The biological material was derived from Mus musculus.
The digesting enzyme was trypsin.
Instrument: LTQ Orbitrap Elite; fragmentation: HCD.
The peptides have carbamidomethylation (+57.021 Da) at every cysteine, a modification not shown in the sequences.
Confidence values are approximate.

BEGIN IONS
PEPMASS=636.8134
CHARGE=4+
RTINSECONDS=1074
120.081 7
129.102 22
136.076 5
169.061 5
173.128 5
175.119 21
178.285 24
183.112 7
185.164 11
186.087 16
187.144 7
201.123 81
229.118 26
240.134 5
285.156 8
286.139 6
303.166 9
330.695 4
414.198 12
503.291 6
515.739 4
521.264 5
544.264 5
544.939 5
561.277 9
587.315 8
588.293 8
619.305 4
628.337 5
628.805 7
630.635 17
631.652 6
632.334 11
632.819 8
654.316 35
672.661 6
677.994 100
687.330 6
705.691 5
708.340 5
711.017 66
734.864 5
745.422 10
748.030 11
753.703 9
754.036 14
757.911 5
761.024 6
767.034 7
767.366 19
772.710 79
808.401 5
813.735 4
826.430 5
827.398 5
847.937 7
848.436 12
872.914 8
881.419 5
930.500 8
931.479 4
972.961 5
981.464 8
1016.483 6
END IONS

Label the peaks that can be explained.
175.119 is y1 +R, 330.695 is y5 2+, 544.939 is y14 3+, 881.419 is y15 2+ +E, 630.635 is y16 3+ +Q, 654.316 is y17 3+ +A, 1016.483 is y18 2+ +A, 677.994 is y18 3+, 711.017 is y19 3+ +V, 753.703 is y20 3+ +Q, 772.710 is y21 3+ +G, 229.118 is b2 +DL, 286.139 is b3 +G, 414.198 is b4 +Q, 708.340 is y12-NH3 2+, 872.914 is y15-NH3 2+, 201.123 is a2, 186.087 is internal GQ, 285.156 is internal GQV, 754.036 is y20 3+ isotope

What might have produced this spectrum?
DLGQVAAQEAEREGATEETVRER
Chance of being right: 99%

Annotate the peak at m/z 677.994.
Peak m/z 677.994 -> y18 3+: the last 18 residues (AAQEAEREGATEETVRER), charge 3+.